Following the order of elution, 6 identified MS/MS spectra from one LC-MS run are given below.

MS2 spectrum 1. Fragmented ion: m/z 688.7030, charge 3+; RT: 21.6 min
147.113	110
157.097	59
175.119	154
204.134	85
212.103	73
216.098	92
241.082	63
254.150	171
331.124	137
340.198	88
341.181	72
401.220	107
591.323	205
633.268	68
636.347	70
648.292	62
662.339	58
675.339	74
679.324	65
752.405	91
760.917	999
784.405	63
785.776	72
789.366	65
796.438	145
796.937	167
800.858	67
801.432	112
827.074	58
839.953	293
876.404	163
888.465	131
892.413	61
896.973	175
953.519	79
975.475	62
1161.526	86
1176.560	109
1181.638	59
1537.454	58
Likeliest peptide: ASLNSAPNKPSPVPTNTGRR
Chance of being right: 0.90
Lower-ranked matches: nothing close
Mods: none; Protein: Oxysterol-binding protein (LOC115575913, A0A671TXE6); Location: 528-547; Protein's organism: Sparus aurata
Ion assignments:
175.119: y1
212.103: int. PN
216.098: int. TN
254.150: b3-H2O
340.198: int. PNK
401.220: y7²⁺
591.323: y11²⁺
752.405: y14-NH3²⁺
760.917: y14²⁺
784.405: y7-NH3
796.438: y15²⁺
796.937: y15²⁺+i
801.432: y7
839.953: y16²⁺
888.465: y17-NH3²⁺
896.973: y17²⁺
953.519: y18²⁺
1181.638: y11

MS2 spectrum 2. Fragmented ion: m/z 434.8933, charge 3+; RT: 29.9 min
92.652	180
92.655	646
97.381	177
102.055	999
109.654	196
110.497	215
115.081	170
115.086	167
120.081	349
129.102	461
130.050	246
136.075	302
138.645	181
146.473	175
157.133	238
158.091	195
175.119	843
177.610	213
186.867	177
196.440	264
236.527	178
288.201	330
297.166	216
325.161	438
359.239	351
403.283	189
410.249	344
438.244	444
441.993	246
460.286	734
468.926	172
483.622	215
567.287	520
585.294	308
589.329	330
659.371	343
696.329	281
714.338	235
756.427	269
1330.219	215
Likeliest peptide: EGRLEEETALR
Chance of being right: 0.99
Lower-ranked matches: nothing close
Mods: none
Ion assignments:
102.055: a1
158.091: y1-NH3
175.119: y1
288.201: y2
325.161: b3-H2O
359.239: y3
438.244: b4-H2O
460.286: y4
567.287: b5-H2O
585.294: b5
589.329: y5
696.329: b6-H2O
714.338: b6

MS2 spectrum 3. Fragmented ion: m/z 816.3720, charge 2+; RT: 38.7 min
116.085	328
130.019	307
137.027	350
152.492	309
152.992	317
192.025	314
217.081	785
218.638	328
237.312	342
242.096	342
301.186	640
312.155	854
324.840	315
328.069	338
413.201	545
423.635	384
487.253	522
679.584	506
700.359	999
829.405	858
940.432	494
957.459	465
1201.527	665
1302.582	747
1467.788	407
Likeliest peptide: DTLTDEQEGGVGEGPK
Chance of being right: 0.99
Lower-ranked matches: nothing close
Mods: none; Protein: Cleavage and polyadenylation specificity factor subunit 1 (CPSF1, A0A671UN50); Location: 167-182; Protein's organism: Sparus aurata
Ion assignments:
217.081: b2
301.186: y3
312.155: b3-H2O
413.201: b4-H2O
487.253: y5
700.359: y8
829.405: y9
940.432: y10-NH3
957.459: y10
1201.527: y12
1302.582: y13

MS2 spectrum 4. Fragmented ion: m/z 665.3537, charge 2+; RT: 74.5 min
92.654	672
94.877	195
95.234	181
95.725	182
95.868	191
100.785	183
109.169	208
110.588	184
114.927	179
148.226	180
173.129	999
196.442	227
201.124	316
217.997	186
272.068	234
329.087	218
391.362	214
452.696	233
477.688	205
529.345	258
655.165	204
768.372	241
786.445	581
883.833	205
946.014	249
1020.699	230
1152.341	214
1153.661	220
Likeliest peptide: TVDEVAADIQLR
Chance of being right: 0.90
Lower-ranked matches: nothing close
Mods: none; Protein: Desmoplakin (DSP, A0A671Y523); Location: 1845-1856; Protein's organism: Sparus aurata
Ion assignments:
173.129: a2
201.124: b2
529.345: y4
786.445: y7

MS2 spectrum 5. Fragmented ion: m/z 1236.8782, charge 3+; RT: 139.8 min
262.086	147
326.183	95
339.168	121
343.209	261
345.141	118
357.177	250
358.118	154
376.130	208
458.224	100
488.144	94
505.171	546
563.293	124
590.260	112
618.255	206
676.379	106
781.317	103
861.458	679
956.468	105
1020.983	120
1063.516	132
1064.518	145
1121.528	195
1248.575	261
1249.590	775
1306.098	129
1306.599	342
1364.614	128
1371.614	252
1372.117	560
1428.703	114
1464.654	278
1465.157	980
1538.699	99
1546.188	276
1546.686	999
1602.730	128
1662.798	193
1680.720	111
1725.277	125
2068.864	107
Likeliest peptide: C[+57.0215]TNELYWMDQQAEERLNYDWSDANLGYPAR
Chance of being right: 0.99
Lower-ranked matches: nothing close
Mods: carbamidomethylation on C1; Protein: Periplakin (PPL, A0A671V0I1); Location: 218-247; Protein's organism: Sparus aurata
Ion assignments:
262.086: b2
326.183: y3-NH3
339.168: int. NEL-H2O
343.209: y3
345.141: int. TNE
357.177: int. NEL
358.118: b3-H2O
376.130: b3
458.224: int. TNEL
488.144: b4-NH3
505.171: b4
563.293: y5
590.260: a5
618.255: b5
676.379: y6
781.317: b6
861.458: y8
1063.516: y10
1064.518: y10+i
1248.575: y21²⁺
1249.590: y11
1306.098: y22²⁺
1306.599: y22²⁺+i
1364.614: y12
1371.614: y23²⁺
1372.117: y23²⁺+i
1464.654: y24²⁺
1546.188: y25²⁺
1602.730: y26²⁺

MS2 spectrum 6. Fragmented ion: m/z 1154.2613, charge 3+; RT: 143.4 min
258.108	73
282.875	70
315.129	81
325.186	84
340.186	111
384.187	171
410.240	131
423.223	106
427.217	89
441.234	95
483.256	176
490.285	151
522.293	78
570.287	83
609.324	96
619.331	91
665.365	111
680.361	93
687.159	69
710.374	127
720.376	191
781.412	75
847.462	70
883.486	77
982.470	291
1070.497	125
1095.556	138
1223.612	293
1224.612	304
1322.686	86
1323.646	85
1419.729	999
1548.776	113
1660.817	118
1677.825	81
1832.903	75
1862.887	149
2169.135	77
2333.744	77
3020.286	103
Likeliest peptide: NISSVSISLASPIETVGEQEPVGAIFDTETLEK
Chance of being right: 0.90
Lower-ranked matches: nothing close
Mods: none; Protein: Desmoplakin b (LOC115591463, A0A671W225); Location: 4402-4434; Protein's organism: Sparus aurata
Ion assignments:
258.108: int. EQ
315.129: int. GEQ
325.186: int. PVGA
340.186: int. PIE
384.187: b4-H2O
427.217: int. SPIE
441.234: int. PIET
483.256: b5-H2O
490.285: y4
570.287: b6-H2O
619.331: y5
710.374: y13²⁺
720.376: y6
883.486: b9-H2O
982.470: y8
1095.556: y9
1223.612: y11
1224.612: y11+i
1322.686: y12
1419.729: y13
1548.776: y14
1862.887: y17

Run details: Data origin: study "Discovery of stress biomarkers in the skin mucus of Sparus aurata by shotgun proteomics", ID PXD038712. Sampled organism(s): Sparus aurata. Experimental condition: material: skin mucus; treatment: hypoxia. The peptides result from digestion with trypsin. The peptides were measured on Q Exactive.